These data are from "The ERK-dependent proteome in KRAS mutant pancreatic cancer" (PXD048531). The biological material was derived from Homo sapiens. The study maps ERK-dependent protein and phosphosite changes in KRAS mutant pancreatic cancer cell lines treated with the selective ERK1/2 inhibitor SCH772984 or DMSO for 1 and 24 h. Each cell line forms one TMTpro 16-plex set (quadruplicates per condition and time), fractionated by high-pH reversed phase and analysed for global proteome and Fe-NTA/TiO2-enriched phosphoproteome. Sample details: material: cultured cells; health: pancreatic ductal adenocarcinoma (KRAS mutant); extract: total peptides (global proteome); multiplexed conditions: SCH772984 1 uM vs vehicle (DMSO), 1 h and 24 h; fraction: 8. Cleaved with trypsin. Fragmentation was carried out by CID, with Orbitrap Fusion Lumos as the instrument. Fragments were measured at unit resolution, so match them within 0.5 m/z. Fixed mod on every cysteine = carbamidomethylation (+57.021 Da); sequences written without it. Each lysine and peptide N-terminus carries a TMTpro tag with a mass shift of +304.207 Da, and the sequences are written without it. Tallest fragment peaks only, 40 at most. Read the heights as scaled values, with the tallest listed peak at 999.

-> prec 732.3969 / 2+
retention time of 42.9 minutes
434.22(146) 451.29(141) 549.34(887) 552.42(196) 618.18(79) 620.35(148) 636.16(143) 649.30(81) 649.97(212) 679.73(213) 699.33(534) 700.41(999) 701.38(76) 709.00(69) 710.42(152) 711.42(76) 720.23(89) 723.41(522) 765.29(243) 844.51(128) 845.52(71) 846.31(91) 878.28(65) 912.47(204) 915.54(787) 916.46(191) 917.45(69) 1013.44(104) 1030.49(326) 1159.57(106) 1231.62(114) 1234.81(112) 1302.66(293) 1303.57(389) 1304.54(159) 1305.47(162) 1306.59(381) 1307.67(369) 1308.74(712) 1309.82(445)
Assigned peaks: b1 = 434.22, y1 = 451.29, b2 = 549.34, y2 = 552.42, b3-18 = 618.18, b3 = 636.16, y3 = 699.33, p-18^2 = 723.41, b4 = 765.29, b5 = 912.47, y5 = 915.54, y5 isotope = 916.46, b6 = 1013.44, y6 = 1030.49
Peptide: EDSEFTK
Estimated confidence: very high, 99%
Modified residues: only the fixed ones; Theoretical neutral mass: 1462.7801 Da; Share of listed intensity explained: 44%; Protein: Remodeling and spacing factor 1 (RSF1, Q96T23); Position in protein: 671-677; Order not shown by the fragments: none